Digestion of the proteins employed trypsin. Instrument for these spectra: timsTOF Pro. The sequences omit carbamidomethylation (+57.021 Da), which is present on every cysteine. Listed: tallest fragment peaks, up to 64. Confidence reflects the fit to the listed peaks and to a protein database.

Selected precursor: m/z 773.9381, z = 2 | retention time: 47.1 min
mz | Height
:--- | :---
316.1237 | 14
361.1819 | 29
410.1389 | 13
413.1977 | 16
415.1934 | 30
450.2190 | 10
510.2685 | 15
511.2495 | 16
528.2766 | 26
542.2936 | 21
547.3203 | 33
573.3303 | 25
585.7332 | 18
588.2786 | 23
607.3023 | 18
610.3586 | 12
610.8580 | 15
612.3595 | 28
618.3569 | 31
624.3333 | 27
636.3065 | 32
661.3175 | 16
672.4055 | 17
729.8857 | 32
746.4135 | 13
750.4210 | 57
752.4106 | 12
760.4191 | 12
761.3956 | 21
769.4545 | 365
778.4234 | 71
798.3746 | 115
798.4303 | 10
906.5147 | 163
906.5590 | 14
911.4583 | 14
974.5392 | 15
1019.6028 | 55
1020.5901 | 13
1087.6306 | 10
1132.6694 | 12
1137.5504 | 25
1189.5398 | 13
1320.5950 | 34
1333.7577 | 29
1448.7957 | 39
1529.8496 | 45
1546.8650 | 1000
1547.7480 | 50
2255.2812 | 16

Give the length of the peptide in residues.
14 residues.

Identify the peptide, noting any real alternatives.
{"VNNSLLHPVIVEGR": "99%"}

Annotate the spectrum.
int. NNS (316.1237), y3 (361.1819), b4 (415.1934), b5-18 (510.2685), b5-17 (511.2495), b5 (528.2766), y5 (573.3303), y11(2+) (610.3586), y11(2+) 13C (610.8580), b6-17 (624.3333), y6 (672.4055), a7 (750.4210), b7-18 (760.4191), b7-17 (761.3956), y7 (769.4545), b7 (778.4234), y8 (906.5147), b9 (974.5392), y9 (1019.6028), b10 (1087.6306), y10 (1132.6694), y12 (1333.7577), prec (1546.8650)

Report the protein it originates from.
Xaa-Pro dipeptidase (LOC109075421, A0A9Q9XEP1, Cyprinus carpio), residues 172 to 185.